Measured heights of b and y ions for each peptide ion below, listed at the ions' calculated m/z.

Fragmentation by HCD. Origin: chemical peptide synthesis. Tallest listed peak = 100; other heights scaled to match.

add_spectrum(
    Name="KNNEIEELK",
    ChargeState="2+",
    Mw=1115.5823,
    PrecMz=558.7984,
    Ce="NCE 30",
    peakList={
    988.495: (100, "y8"),
    970.484: (25, "b8"),
    874.452: (44, "y7"),
    857.400: (51, "b7"),
    760.409: (12, "y6"),
    728.357: (18, "b6"),
    631.366: (26, "y5"),
    599.315: (12, "b5"),
    518.282: (23, "y4"),
    486.231: (12, "b4"),
    389.239: (15, "y3"),
    357.188: (5, "b3"),
    260.197: (69, "y2"),
    243.145: (8, "b2"),
    147.113: (54, "y1")
}
)

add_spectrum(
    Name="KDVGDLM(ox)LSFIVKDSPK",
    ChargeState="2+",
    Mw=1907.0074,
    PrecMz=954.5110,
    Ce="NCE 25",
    peakList={
    1664.893: (23, "y15"),
    1664.856: (23, "b15"),
    1577.824: (14, "b14"),
    1565.824: (13, "y14"),
    1462.797: (18, "b13"),
    1393.776: (37, "y12"),
    1334.702: (20, "b12"),
    1280.692: (19, "y11"),
    1235.634: (14, "b11"),
    1133.656: (21, "y10"),
    1020.572: (30, "y9"),
    933.540: (19, "y8"),
    890.464: (100, "y16++"),
    832.950: (97, "y15++"),
    775.365: (18, "b7"),
    673.388: (18, "y6"),
    628.330: (21, "b6"),
    574.320: (24, "y5"),
    515.246: (57, "b5"),
    446.225: (19, "y4"),
    331.198: (62, "y3"),
    244.166: (28, "y2"),
    244.129: (15, "b2")
}
)

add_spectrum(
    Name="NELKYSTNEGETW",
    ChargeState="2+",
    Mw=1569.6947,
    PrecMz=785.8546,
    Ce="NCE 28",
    peakList={
    1366.612: (7, "b12"),
    1327.616: (7, "y11"),
    1265.564: (23, "b11"),
    1214.532: (7, "y10"),
    1136.522: (6, "b10"),
    1086.438: (2, "y9"),
    1079.500: (11, "b9"),
    950.458: (5, "b8"),
    923.374: (1, "y8"),
    836.415: (7, "b7"),
    735.367: (8, "b6"),
    683.810: (6, "b12++"),
    648.335: (13, "b5"),
    633.286: (6, "b11++"),
    621.251: (2, "y5"),
    568.765: (5, "b10++"),
    540.254: (4, "b9++"),
    492.209: (1, "y4"),
    485.272: (6, "b4"),
    435.187: (1, "y3"),
    357.177: (27, "b3"),
    306.145: (100, "y2"),
    244.093: (42, "b2"),
    205.097: (51, "y1")
}
)

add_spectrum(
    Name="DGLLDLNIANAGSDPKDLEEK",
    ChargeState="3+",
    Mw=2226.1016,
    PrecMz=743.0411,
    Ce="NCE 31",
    peakList={
    1373.654: (18, "y13"),
    1302.617: (16, "y12"),
    1188.574: (11, "y11"),
    1117.537: (23, "y10"),
    1060.516: (4, "y9"),
    973.484: (4, "y8"),
    971.492: (31, "y18++"),
    914.950: (53, "y17++"),
    858.457: (69, "y7"),
    857.436: (32, "y16++"),
    854.462: (3, "b8"),
    800.894: (37, "y15++"),
    743.873: (31, "y14++"),
    741.378: (3, "b7"),
    687.331: (43, "y13++"),
    651.812: (14, "y12++"),
    633.309: (6, "y5"),
    627.335: (3, "b6"),
    594.791: (8, "y11++"),
    559.272: (4, "y10++"),
    518.282: (10, "y4"),
    514.251: (14, "b5"),
    429.732: (11, "y7++"),
    405.198: (3, "y3"),
    399.224: (12, "b4"),
    286.140: (100, "b3"),
    276.155: (13, "y2"),
    173.056: (10, "b2"),
    147.113: (8, "y1")
}
)

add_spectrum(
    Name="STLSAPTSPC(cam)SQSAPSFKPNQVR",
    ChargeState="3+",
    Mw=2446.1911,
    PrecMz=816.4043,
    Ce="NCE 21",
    peakList={
    1130.063: (2, "y21++"),
    1073.521: (14, "y20++"),
    1072.590: (1, "y9"),
    1030.005: (10, "y19++"),
    994.486: (100, "y18++"),
    945.960: (2, "y17++"),
    895.436: (4, "y16++"),
    851.920: (9, "y15++"),
    803.394: (1, "y14++"),
    745.373: (1, "b8"),
    723.378: (1, "y13++"),
    658.341: (1, "b7"),
    615.833: (1, "y11++"),
    613.342: (1, "y5"),
    557.293: (1, "b6"),
    536.799: (1, "y9++"),
    460.240: (10, "b5"),
    389.203: (4, "b4"),
    302.171: (2, "b3"),
    189.087: (2, "b2"),
    175.119: (1, "y1")
}
)

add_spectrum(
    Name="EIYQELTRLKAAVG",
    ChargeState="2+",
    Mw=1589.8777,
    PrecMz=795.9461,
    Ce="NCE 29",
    peakList={
    1348.758: (32, "y12"),
    1345.747: (4, "b11"),
    1274.710: (34, "b10"),
    1185.695: (30, "y11"),
    1146.615: (45, "b9"),
    1057.636: (42, "y10"),
    1033.531: (23, "b8"),
    928.594: (28, "y9"),
    815.510: (24, "y8"),
    776.383: (6, "b6"),
    758.430: (41, "b13++"),
    731.425: (7, "y13++"),
    714.462: (10, "y7"),
    708.896: (100, "b12++"),
    674.883: (55, "y12++"),
    673.377: (84, "b11++"),
    663.298: (15, "b5"),
    637.859: (20, "b10++"),
    593.351: (15, "y11++"),
    558.361: (8, "y6"),
    534.256: (15, "b4"),
    517.269: (5, "b8++"),
    445.277: (13, "y5"),
    406.197: (15, "b3"),
    317.182: (8, "y4"),
    246.145: (4, "y3"),
    243.134: (56, "b2"),
    175.108: (15, "y2")
}
)

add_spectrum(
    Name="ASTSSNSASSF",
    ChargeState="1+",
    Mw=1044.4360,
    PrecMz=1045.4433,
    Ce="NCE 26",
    peakList={
    974.406: (27, "y10"),
    887.374: (98, "y9"),
    880.364: (49, "b10"),
    793.332: (89, "b9"),
    786.326: (26, "y8"),
    706.300: (100, "b8"),
    635.263: (66, "b7"),
    548.231: (45, "b6")
}
)

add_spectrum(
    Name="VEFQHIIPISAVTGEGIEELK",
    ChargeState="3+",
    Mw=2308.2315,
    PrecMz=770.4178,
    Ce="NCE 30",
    peakList={
    1334.747: (7, "b12"),
    1235.678: (19, "b11"),
    1232.637: (16, "y12"),
    1164.641: (6, "b10"),
    1145.605: (6, "y11"),
    1077.609: (13, "b9"),
    1074.568: (16, "y10"),
    975.499: (98, "y9"),
    874.452: (87, "y8"),
    867.472: (100, "b7"),
    817.430: (16, "y7"),
    754.388: (34, "b6"),
    721.891: (8, "y14++"),
    718.401: (14, "b13++"),
    688.388: (29, "y6"),
    667.877: (7, "b12++"),
    641.304: (12, "b5"),
    631.366: (7, "y5"),
    618.343: (10, "b11++"),
    582.824: (11, "b10++"),
    539.308: (6, "b9++"),
    518.282: (15, "y4"),
    504.245: (3, "b4"),
    488.253: (10, "y9++"),
    482.766: (28, "b8++"),
    434.240: (7, "b7++"),
    389.239: (6, "y3"),
    377.698: (3, "b6++"),
    376.187: (3, "b3"),
    260.197: (9, "y2"),
    229.118: (6, "b2"),
    147.113: (11, "y1")
}
)

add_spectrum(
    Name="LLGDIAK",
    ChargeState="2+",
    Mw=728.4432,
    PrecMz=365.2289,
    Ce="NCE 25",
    peakList={
    616.366: (57, "y6"),
    503.282: (100, "y5"),
    308.687: (3, "y6++"),
    227.175: (27, "b2"),
    147.113: (1, "y1")
}
)

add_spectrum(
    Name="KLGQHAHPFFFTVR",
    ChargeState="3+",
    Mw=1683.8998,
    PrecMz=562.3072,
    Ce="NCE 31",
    peakList={
    1258.648: (2, "y10"),
    1121.589: (13, "y9"),
    1050.552: (21, "y8"),
    913.493: (100, "y7"),
    816.440: (37, "y6"),
    778.910: (45, "y13++"),
    772.421: (45, "b7"),
    722.368: (60, "y12++"),
    693.857: (5, "y11++"),
    669.372: (63, "y5"),
    635.362: (15, "b6"),
    629.828: (14, "y10++"),
    582.309: (5, "b10++"),
    564.325: (6, "b5"),
    561.298: (2, "y9++"),
    525.780: (6, "y8++"),
    522.303: (22, "y4"),
    508.775: (6, "b9++"),
    457.250: (51, "y7++"),
    386.714: (18, "b7++"),
    375.235: (6, "y3"),
    274.187: (2, "y2"),
    242.186: (3, "b2"),
    175.119: (19, "y1")
}
)